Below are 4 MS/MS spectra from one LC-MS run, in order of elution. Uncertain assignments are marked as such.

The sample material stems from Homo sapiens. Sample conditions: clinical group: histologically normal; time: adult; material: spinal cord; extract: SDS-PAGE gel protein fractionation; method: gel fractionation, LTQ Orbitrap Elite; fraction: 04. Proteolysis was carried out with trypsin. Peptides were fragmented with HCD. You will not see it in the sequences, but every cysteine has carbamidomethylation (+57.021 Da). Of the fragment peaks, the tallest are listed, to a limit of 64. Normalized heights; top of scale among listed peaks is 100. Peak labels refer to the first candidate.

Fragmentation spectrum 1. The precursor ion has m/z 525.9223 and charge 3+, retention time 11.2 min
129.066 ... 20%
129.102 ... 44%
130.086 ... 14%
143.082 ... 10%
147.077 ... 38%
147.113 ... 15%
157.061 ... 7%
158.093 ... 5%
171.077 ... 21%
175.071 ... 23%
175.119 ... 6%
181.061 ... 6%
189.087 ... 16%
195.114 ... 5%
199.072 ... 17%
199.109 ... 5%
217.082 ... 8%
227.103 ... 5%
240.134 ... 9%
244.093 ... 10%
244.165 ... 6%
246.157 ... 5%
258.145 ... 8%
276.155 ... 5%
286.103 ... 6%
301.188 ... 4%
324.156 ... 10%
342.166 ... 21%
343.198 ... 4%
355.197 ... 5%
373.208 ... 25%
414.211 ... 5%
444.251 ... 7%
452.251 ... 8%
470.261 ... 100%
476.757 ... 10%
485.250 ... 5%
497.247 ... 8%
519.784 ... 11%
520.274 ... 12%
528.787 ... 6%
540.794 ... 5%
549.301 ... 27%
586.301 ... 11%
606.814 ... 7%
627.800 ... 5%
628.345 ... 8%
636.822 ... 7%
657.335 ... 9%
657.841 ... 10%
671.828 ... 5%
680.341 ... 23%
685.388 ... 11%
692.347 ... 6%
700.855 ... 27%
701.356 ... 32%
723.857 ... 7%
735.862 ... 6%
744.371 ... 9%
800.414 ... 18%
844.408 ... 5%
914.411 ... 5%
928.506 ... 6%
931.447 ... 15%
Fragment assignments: 129.102 [y1-H2O]; 130.086 [y1-NH3]; 147.077 [int(SS-CO)]; 147.113 [y1]; 157.061 [int(SS-H2O)]; 175.071 [int(SS)]; 189.087 [a2]; 195.114 [int(PP)]; 199.072 [b2-H2O]; 199.109 [int(PE-CO)]; 217.082 [b2]; 227.103 [int(PE)]; 244.093 [int(DQ)]; 258.145 [y2-H2O]; 276.155 [y2]; 286.103 [b3-H2O]; 324.156 [int(PPE)]; 343.198 [y6^2+]; 355.197 [y3-H2O]; 373.208 [y3]; 452.251 [y4-H2O]; 470.261 [y4]; 519.784 [y9-H2O^2+]; 520.274 [y9-NH3^2+]; 528.787 [y9^2+]; 586.301 [y10^2+]; 636.822 [y11^2+]; 671.828 [y12-NH3^2+]; 680.341 [y12^2+]; 685.388 [y6]; 723.857 [y13^2+]; 800.414 [y7]; 928.506 [y8]
Rank 1: [Acetyl]-SSSTDQKDSKPPEK
Confidence: confident, 99%
Could also be: none found

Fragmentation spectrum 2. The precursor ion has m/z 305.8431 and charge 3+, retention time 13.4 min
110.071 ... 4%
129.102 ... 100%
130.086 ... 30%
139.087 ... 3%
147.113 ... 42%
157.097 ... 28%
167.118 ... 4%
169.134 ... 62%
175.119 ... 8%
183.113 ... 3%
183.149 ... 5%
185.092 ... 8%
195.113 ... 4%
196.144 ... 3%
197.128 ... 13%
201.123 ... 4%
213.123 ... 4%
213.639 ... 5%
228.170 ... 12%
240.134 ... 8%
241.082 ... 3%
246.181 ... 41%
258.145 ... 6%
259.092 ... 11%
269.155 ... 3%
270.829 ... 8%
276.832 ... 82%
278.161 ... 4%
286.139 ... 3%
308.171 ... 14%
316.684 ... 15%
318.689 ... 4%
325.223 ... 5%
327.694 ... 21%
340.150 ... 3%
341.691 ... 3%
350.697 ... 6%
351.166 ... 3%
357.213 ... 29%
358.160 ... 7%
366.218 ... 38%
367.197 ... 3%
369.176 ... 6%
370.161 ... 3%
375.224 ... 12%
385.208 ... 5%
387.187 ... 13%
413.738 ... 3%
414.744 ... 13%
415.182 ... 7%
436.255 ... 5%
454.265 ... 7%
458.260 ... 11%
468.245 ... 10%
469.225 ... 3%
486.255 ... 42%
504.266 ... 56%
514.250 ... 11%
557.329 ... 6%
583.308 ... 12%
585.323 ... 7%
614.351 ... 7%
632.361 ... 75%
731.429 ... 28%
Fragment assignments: 129.102 [y1-H2O]; 130.086 [y1-NH3]; 147.113 [y1]; 157.097 [a2]; 169.134 [int(PV-CO)]; 185.092 [b2]; 197.128 [int(PV)]; 228.170 [y2-H2O]; 240.134 [int(KE-H2O)]; 241.082 [int(EE-H2O)]; 246.181 [y2]; 258.145 [int(KE)]; 259.092 [int(EE)]; 276.832 [y7^3+]; 308.171 [y5-NH3^2+]; 316.684 [y5^2+]; 325.223 [int(PVK)]; 340.150 [int(EEV-H2O)]; 357.213 [y3-H2O]; 358.160 [int(EEV)]; 366.218 [y6^2+]; 369.176 [int(KEE-H2O)]; 375.224 [y3]; 385.208 [b7^2+]; 387.187 [int(KEE)]; 414.744 [y7^2+]; 454.265 [int(PVKE)]; 458.260 [precursor^2+]; 486.255 [y4-H2O]; 504.266 [y4]; 583.308 [int(PVKEE)]; 614.351 [y5-H2O]; 632.361 [y5]; 731.429 [y6]
Rank 1: SPVKEEVK
Confidence: confident, 99%
Could also be: none found

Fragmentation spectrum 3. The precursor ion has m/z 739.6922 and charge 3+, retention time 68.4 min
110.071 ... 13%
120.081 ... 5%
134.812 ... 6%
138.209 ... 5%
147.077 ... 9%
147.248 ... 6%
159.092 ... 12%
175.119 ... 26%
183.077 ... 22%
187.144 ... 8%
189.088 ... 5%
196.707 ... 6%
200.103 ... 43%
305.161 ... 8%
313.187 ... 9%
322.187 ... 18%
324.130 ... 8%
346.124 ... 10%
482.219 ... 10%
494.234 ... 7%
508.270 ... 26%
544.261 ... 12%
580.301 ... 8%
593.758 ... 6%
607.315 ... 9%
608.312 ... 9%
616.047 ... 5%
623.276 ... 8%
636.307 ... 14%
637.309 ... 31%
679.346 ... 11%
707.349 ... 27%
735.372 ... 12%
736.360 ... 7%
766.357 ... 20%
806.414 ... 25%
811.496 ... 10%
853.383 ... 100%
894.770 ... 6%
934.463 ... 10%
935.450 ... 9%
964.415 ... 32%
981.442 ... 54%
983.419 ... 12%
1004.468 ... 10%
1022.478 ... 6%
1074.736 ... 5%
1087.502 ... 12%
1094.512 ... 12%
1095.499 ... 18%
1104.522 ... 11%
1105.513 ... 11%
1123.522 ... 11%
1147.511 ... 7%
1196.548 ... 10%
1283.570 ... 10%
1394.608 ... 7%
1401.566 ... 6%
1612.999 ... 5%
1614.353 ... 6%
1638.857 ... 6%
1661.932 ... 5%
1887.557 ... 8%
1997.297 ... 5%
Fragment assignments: 110.071 [imm(H)]; 120.081 [imm(F)]; 159.092 [imm(W)]; 175.119 [y1]; 183.077 [b2-NH3]; 189.088 [int(ST)]; 200.103 [b2]; 305.161 [y2-NH3]; 313.187 [b3]; 322.187 [y2]; 324.130 [int(EGH)]; 346.124 [int(SEE)]; 482.219 [b5-NH3]; 508.270 [y3]; 608.312 [a6]; 636.307 [b6]; 637.309 [y4]; 707.349 [b7]; 766.357 [y5]; 806.414 [b8]; 853.383 [y6]; 935.450 [b9]; 964.415 [y7-NH3]; 981.442 [y7]; 1004.468 [b10-H2O]; 1022.478 [b10]; 1094.512 [y8]; 1105.513 [b11-H2O]; 1123.522 [b11]; 1394.608 [y11-NH3]
Rank 1: AQLEGHAVQ[Deamidated]STLQSEEWFR
Confidence: confident, 99%
Could also be: none found

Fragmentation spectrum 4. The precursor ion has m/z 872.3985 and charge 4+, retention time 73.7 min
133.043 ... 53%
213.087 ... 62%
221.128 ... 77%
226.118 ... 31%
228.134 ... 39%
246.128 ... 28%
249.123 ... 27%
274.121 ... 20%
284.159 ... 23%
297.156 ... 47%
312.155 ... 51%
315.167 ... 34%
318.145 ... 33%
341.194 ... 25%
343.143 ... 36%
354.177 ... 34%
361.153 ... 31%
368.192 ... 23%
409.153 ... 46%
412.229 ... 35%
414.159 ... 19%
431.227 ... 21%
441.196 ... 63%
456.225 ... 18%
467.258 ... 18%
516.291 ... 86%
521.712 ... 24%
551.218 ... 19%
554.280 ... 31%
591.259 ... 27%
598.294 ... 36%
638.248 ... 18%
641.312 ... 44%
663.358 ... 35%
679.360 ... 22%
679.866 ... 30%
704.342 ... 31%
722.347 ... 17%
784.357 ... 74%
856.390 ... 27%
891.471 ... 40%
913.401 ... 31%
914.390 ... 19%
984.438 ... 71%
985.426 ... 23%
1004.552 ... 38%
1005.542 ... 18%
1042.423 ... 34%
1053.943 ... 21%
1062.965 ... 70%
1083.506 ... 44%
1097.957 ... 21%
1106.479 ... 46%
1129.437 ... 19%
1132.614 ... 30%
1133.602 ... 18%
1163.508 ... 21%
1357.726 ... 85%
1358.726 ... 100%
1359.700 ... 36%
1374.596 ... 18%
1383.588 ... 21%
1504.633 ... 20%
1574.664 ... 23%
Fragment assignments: 133.043 [imm(C(cam))]; 221.128 [a2]; 249.123 [b2]; 312.155 [int(PDV)]; 341.194 [y3]; 343.143 [int(CLS-H2O)]; 361.153 [int(CLS)]; 409.153 [b3]; 412.229 [y4]; 414.159 [int(PSGGN[Deamidated])]; 441.196 [int(PDVE)]; 551.218 [int(PSGGN[Deamidated]H)]; 554.280 [int(PDVEL)]; 591.259 [b5-H2O]; 598.294 [y6]; 641.312 [int(PDVELS)]; 704.342 [b6-H2O]; 722.347 [b6]; 784.357 [y8]; 856.390 [y16^2+]; 913.401 [y9]; 984.438 [y10]; 1062.965 [y21^2+]; 1083.506 [y11]; 1097.957 [y22-NH3^2+]; 1106.479 [y22^2+]; 1374.596 [y27-NH3^2+]
Rank 1: TFCLSLPDVELSPSGGN[Deamidated]HAEYQVAEGEGEAGHK
Confidence: leaning, 80%
Could also be: TFCLSLPDVELSPSGGNHAEYQ[Deamidated]VAEGEGEAGHK - doubtful, 10%